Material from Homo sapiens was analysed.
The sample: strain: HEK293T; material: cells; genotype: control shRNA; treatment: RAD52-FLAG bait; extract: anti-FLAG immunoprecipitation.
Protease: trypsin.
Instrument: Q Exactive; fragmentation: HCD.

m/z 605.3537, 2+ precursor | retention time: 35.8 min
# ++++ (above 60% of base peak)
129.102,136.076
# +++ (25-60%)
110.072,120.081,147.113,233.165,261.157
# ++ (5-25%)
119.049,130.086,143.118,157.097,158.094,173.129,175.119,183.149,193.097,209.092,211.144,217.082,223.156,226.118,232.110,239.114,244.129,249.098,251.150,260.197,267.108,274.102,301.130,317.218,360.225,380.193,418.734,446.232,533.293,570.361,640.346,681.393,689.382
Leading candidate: FLLHEPIVNK
How sure: 0.99
Competing matches: none
Modified residues: none
Elemental formula: C58H92N14O14
Calculated monoisotopic mass: 1208.6917 Da
Error: +0.9 ppm
Explained intensity: 50%
Backbone bonds with an ion: 5 of 9
Protein: Pescadillo homolog (PES1, O00541)
Neutral mass: 1208.693 Da
Peaks accounted for: 110.072 (imm. H) | 120.081 (imm. F) | 129.102 (y1-H2O+) | 130.086 (y1-NH3+) | 147.113 (y1+) | 233.165 (a2+) | 244.129 (y2-NH3+) | 261.157 (b2+) | 360.225 (y3+) | 380.193 (int. LHE) | 418.734 (y7++) | 570.361 (y5+) | 640.346 (b5+) | 681.393 (y6-H2O+)